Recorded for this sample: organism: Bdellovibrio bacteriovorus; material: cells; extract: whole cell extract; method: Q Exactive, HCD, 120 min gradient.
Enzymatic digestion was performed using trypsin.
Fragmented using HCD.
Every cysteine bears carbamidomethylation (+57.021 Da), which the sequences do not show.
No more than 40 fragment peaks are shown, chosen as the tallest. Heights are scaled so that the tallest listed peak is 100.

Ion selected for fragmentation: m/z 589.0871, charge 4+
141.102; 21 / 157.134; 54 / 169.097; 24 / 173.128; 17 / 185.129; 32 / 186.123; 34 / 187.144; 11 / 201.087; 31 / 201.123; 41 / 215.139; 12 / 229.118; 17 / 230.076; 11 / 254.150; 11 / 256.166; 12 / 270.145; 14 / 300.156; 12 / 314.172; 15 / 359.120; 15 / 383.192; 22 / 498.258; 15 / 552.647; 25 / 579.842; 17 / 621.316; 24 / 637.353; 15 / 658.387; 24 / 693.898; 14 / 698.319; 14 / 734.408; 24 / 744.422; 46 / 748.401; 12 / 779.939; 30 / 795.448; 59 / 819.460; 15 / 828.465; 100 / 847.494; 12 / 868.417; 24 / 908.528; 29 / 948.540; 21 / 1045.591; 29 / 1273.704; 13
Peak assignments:
ion	m/z
y5	658.387
y7	908.528
y8	1045.591
y9²⁺	579.842
y10	1273.704
y10²⁺	637.353
y11²⁺	693.898
y12²⁺	744.422
y14²⁺	828.465
y14³⁺	552.647
b2	185.129
b3	256.166
b15²⁺	779.939
y14-H2O²⁺	819.460
a2	157.134
PA-CO internal	141.102
PA internal	169.097
LS-CO internal	173.128
TL-CO internal	187.144
AE internal	201.087
LS internal	201.123
TL internal	215.139
LD internal	229.118
PAT internal	270.145
LAE internal	314.172
PATLD internal	498.258
Possible sequences:
1) ALAELSIPATLDLHLHLEQLR	secure
Elemental formula: C106H177N29O31
Precursor error: +1.2 ppm
Explained intensity: 69%
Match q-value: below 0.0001
Source protein: Uncharacterized protein (Bd2696, Q6MJS3)
Species: Bdellovibrio bacteriovorus